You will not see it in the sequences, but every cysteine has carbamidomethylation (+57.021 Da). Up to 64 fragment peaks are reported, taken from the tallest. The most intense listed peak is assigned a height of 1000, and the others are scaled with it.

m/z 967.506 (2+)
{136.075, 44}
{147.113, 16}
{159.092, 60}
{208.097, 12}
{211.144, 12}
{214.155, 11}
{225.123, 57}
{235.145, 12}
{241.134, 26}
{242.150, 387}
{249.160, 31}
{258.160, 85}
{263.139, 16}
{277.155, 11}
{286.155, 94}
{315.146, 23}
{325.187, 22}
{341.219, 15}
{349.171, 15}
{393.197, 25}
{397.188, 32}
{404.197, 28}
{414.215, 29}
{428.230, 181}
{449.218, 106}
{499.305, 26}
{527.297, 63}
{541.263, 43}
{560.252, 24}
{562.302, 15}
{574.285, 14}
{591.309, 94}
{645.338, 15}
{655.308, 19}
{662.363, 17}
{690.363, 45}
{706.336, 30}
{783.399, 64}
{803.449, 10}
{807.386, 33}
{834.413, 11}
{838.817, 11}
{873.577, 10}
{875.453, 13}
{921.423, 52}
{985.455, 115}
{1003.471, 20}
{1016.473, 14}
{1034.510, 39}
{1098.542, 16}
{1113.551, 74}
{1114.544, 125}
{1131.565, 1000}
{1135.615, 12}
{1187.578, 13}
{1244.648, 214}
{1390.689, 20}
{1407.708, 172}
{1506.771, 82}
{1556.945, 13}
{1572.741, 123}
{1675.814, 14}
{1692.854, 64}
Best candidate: LQWVYIPLNTDNKSDK (secure)
Modified residues: none
Elemental formula: C88H136N22O27
Share of listed intensity explained: 85%
Bonds covered: 12 of 15
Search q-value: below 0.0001
Stretches of unproven order: L1-Q2, N12-K13, S14-D15
Peak annotations: imm Y = 136.08 | y1 = 147.11 | imm W = 159.09 | internal IP = 211.14 | a2 = 214.16 | b2-NH3 = 225.12 | internal VY-CO = 235.15 | b2 = 242.15 | internal YI-CO = 249.16 | internal WV-CO = 258.16 | internal VY = 263.14 | internal YI = 277.16 | internal WV = 286.16 | internal QW = 315.15 | internal PLN = 325.19 | y3 = 349.17 | internal QWV = 414.22 | b3 = 428.23 | internal WVY = 449.22 | a4 = 499.31 | b4 = 527.30 | internal PLNTD = 541.26 | internal WVYI = 562.30 | y5-NH3 = 574.29 | y5 = 591.31 | internal PLNTDN = 655.31 | a5 = 662.36 | b5 = 690.36 | y6 = 706.34 | b6 = 803.45 | y7 = 807.39 | y8 = 921.42 | y9 = 1034.51 | y10-H2O = 1113.55 | y10-NH3 = 1114.54 | y10 = 1131.57 | y11 = 1244.65 | y12-NH3 = 1390.69 | y12 = 1407.71 | y13 = 1506.77 | y14-NH3 = 1675.81 | y14 = 1692.85

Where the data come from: The biological material was derived from Schistosoma mansoni. The sample: material: esophageal fragment; time: adult, 45 days after mouse infection. Proteins were subjected to digestion with trypsin.